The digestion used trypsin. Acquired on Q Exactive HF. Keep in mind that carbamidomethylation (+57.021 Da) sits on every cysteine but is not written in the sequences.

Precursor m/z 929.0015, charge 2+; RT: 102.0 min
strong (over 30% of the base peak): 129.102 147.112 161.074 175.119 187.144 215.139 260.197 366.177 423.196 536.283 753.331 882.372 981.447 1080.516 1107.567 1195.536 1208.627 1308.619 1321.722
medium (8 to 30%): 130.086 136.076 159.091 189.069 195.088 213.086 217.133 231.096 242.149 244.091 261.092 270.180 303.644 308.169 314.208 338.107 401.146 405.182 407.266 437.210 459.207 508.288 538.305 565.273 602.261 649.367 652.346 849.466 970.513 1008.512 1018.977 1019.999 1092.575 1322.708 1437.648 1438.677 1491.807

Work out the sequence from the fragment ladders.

The precursor ion (m/z 929.0015, charge 2+) has a neutral mass of 1855.988 Da.

From a start of water plus a proton (19.018), the y ions read from the C-terminal end:
y1 147.112: +128.094 = K
y2 260.197: +113.085 = L/I
y3 407.266: +147.069 = F
y4 538.305: +131.039 = M
y5 652.346: +114.041 = N
y 1008.512: +356.166 = a stretch of undetermined residues
y 1107.567: +99.055 = V
y 1208.627: +101.060 = T
y 1321.722: +113.095 = L/I
From the last y ion to the whole peptide (MH+): 535.27 = a stretch of undetermined residues

b ions in order from the N-terminus, measured from a proton (1.007):
b 366.177: +365.170 = a stretch of undetermined residues
b 423.196: +57.019 = G
b 536.283: +113.087 = L/I
b 649.367: +113.084 = L/I
b 1092.575: +443.208 = a stretch of undetermined residues

b 1092.575 plus y 1008.512 differs from the neutral mass plus two protons by 243.08 = maybe D + Q, or E + N, or G + W; order not shown
b 1092.575 plus y 652.346 differs from the neutral mass plus two protons by 113.08 = L/I

That gives (365.170 Da)GLLTV(243.08 Da)LNMFLK; these steps do not settle the rest. Each L may be isoleucine.

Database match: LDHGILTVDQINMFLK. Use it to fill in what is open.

The gap of 365.170 is LDH, calculated 365.170.
The gap of 243.08 is DQ, calculated 243.086.
The whole peptide comes to 1855.987 Da, against 1855.988 measured.

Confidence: almost certain, 99%
Marked peaks: 423.196: b(4); 1321.722: y(11); 536.283: b(5); 1208.627: y(10); 366.177: b(3); 129.102: y(1)-H2O; 147.112: y(1); 1107.567: y(9); 260.197: y(2); 1092.575: b(10); 1491.807: y(13); 308.169: int(HGI); 652.346: y(5); 407.266: y(3); 508.288: a(5); 649.367: b(6); 1008.512: y(8); 405.182: b(4)-H2O; 130.086: y(1)-NH3; 314.208: int(LTV); 538.305: y(4)
Further peaks fit a co-eluting peptide: GMETELDVVEGMQFDR (2+), giving 175.119: y(1); 189.069: b(2); 565.273: y(4); 753.331: y(6); 882.372: y(7); 981.447: y(8); 1080.516: y(9); 1195.536: y(10); 1308.619: y(11)